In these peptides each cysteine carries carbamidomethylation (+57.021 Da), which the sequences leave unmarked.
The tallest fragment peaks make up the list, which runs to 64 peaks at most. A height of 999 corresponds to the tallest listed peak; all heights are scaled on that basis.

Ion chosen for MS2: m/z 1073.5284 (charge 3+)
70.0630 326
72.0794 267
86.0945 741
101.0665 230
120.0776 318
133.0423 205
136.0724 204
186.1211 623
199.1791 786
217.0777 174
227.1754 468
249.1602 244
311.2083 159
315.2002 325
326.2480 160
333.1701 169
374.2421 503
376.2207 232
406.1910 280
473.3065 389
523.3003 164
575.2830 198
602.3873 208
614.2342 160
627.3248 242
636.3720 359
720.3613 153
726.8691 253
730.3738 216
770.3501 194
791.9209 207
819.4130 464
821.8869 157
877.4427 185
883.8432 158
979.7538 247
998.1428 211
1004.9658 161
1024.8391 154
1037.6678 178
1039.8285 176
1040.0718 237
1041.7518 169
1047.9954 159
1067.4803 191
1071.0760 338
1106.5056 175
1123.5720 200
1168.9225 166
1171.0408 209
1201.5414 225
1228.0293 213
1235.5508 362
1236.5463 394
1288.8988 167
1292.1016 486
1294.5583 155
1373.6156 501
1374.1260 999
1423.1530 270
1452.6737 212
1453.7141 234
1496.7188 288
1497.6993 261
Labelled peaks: 70.0630 immonium P | 72.0794 immonium V | 86.0945 immonium L/I | 120.0776 immonium F | 136.0724 immonium Y | 186.1211 int(GK) | 199.1791 a2 | 227.1754 b2 | 315.2002 y3 | 374.2421 b3 | 376.2207 int(VYI) | 473.3065 b4 | 636.3720 b5 | 730.3738 y8 | 819.4130 y16 2+ | 877.4427 y9 | 1047.9954 y20 2+ | 1171.0408 y22 2+ | 1235.5508 y23 2+ | 1292.1016 y24 2+ | 1373.6156 y25 2+ | 1374.1260 y25 2+ isotope | 1423.1530 y26 2+ | 1452.6737 y14 | 1496.7188 y27 2+
First choice: LIFVYIEMDNEDVGKPVSEYFGVSGDAPK
Match confidence: 0.90
Mods: none
Molecular formula: C147H220N32O47S
Calculated monoisotopic mass: 3217.5529 Da
Error: +3.2 ppm
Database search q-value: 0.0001
From protein: Protein disulfide-isomerase (L484_007658, W9RV77)
Observed mass: 3217.563 Da
Order taken from the database: M8-D9, N10-V13, G14-K15, P16-Y20, G22-D26, A27-K29

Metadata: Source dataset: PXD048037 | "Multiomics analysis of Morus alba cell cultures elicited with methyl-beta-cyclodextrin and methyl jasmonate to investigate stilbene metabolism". Species sampled: Morus alba. Sample details: material: suspension culture cells; extract: total protein, phenol extraction, tryptic digest. The digest was prepared with trypsin. These are CID spectra acquired on 6550 iFunnel Q-TOF LC/MS.